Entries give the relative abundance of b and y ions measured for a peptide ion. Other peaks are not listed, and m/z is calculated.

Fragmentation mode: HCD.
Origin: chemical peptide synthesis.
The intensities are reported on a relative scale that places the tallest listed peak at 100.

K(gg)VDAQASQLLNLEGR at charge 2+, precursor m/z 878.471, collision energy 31
175.119 5 y1
232.140 32 y2
342.214 28 b2
361.183 23 y3
457.241 24 b3
474.267 20 y4
528.278 15 b4
588.310 43 y5
656.336 20 b5
701.394 39 y6
727.373 16 b6
814.478 29 y7
942.537 21 y8
1029.569 71 y9
1055.548 10 b9
1100.606 86 y10
1168.632 8 b10
1228.664 42 y11
1282.675 4 b11
1299.702 40 y12
1395.759 5 b12
1414.729 100 y13
1513.797 14 y14
1524.802 5 b13

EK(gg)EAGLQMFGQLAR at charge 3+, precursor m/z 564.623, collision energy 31
175.119 8 y1
246.156 8 y2
251.119 4 b3(2+)
346.198 9 y6(2+)
359.240 11 y3
371.690 5 b6(2+)
372.188 5 b2
411.718 3 y7(2+)
435.719 7 b7(2+)
487.299 20 y4
501.230 5 b3
544.320 92 y5
572.267 2 b4
629.289 13 b5
691.389 100 y6
742.373 19 b6
822.429 65 y7
870.432 26 b7
950.488 6 y8
1001.472 10 b8

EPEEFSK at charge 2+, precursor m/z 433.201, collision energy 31
147.113 40 y1
227.103 3 b2
234.145 100 y2
356.145 3 b3
368.679 20 y6(2+)
381.213 64 y3
510.256 33 y4
639.298 42 y5
736.351 3 y6

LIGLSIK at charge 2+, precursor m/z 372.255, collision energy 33
147.113 37 y1
227.175 8 b2
260.197 28 y2
284.197 6 b3
347.229 36 y3
460.313 6 y4
517.334 100 y5
630.419 34 y6

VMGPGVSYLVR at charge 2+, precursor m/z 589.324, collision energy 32
175.119 6 y1
231.116 14 b2
274.187 3 y2
288.138 8 b3
387.271 4 y3
442.212 3 b5
445.758 53 y8(2+)
474.269 20 y9(2+)
539.789 3 y10(2+)
541.280 2 b6
550.335 11 y4
637.367 66 y5
736.435 13 y6
793.457 33 y7
890.509 25 y8
947.531 100 y9
1078.571 10 y10

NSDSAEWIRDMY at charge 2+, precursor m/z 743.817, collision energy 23
182.081 26 y1
202.082 51 b2
313.122 11 y2
317.109 18 b3
404.141 21 b4
428.149 7 y3
475.178 15 b5
530.246 2 b9(2+)
584.250 100 y4
585.766 1 y9(2+)
587.760 93 b10(2+)
604.221 28 b6
643.280 1 y10(2+)
653.280 24 b11(2+)
686.796 6 y11(2+)
697.334 59 y5
790.300 19 b7
883.413 77 y6
903.384 19 b8
1012.456 62 y7
1059.485 17 b9
1083.493 33 y8
1170.525 38 y9
1174.512 30 b10
1285.552 37 y10
1305.553 16 b11
1372.584 4 y11

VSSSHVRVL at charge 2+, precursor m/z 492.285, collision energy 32
132.102 2 y1
187.108 19 b2
231.170 2 y2
312.203 33 y5(2+)
355.719 25 y6(2+)
377.204 19 b7(2+)
387.271 21 y3
399.235 39 y7(2+)
426.738 6 b8(2+)
442.751 100 y8(2+)
486.340 39 y4
498.231 8 b5
597.299 2 b6
623.399 32 y5
710.431 30 y6
753.400 4 b7
797.463 60 y7
884.495 54 y8

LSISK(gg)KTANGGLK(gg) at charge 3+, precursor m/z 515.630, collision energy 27
201.123 40 b2
261.156 35 y1
374.240 8 y2
401.239 3 b4
431.261 6 y3
436.764 1 b7(2+)
472.282 7 b8(2+)
488.283 9 y4
529.304 3 b9(2+)
557.814 1 b10(2+)
572.825 7 y9(2+)
586.325 6 b11(2+)
602.326 5 y5
616.341 52 y10(2+)
642.867 13 b12(2+)
643.377 10 b5
672.883 33 y11(2+)
716.399 100 y12(2+)
771.472 2 b6
774.410 4 y7
872.520 2 b7
902.505 4 y8
943.557 2 b8
1171.643 5 b11

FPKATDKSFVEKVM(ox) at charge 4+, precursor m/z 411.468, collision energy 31
166.053 59 y1
245.128 7 b2
265.122 54 y2
311.167 7 y5(2+)
373.223 5 b3
384.702 3 y6(2+)
393.217 45 y3
394.719 4 b7(2+)
438.235 34 b8(2+)
444.261 7 b4
466.915 12 y12(3+)
492.265 9 y8(2+)
499.266 59 y13(3+)
511.769 18 b9(2+)
522.259 100 y4
545.308 3 b5
549.779 5 y9(2+)
561.303 5 b10(2+)
600.302 12 y10(2+)
621.328 36 y5
635.821 47 y11(2+)
660.335 7 b6
699.869 23 y12(2+)
768.396 13 y6
788.430 6 b7
855.428 14 y7
875.462 5 b8
1098.550 2 y9